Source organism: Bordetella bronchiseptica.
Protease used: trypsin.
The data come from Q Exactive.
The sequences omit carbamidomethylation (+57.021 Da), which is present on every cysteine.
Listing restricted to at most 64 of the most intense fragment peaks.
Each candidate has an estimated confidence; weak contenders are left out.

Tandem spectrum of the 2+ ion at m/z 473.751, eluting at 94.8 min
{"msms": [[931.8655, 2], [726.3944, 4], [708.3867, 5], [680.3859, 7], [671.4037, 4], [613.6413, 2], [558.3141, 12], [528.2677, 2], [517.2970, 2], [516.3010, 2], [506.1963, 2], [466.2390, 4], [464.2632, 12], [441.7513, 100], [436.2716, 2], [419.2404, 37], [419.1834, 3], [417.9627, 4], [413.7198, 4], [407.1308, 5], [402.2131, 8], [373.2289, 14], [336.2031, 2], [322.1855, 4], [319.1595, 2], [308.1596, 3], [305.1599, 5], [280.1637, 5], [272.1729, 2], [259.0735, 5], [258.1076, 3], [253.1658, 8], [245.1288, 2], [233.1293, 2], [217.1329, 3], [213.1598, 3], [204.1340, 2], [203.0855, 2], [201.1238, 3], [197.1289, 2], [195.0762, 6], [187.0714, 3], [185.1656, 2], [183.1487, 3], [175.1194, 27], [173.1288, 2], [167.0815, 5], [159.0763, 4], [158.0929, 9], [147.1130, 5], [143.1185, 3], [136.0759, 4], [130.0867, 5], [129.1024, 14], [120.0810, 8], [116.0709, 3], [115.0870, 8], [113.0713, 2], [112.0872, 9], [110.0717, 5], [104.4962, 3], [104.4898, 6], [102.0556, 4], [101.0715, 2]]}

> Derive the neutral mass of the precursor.
945.487 Da, calculated as (m/z − 1.00728) × 2.

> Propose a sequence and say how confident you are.
[Gln->pyro-Glu]-QM[Oxidation]IRPFR
ID confidence: 99%

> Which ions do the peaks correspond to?
ion	m/z
y1	175.1194
y2	322.1855
y3	419.2404
b2	259.0735
b4	528.2677
y1-NH3	158.0929
y2-NH3	305.1599
y3-NH3	402.2131
y4-NH3	558.3141
y5-NH3	671.4037
y5-NH3²⁺	336.2031
b2-CH4SO	195.0762
b3-CH4SO	308.1596
b4-CH4SO	464.2632
b6-CH4SO	708.3867
prec-CH4SO²⁺	441.7513
Q immonium	101.0715
R-NH3 immonium	112.0872
F immonium	120.0810

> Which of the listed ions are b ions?
b2 and b4.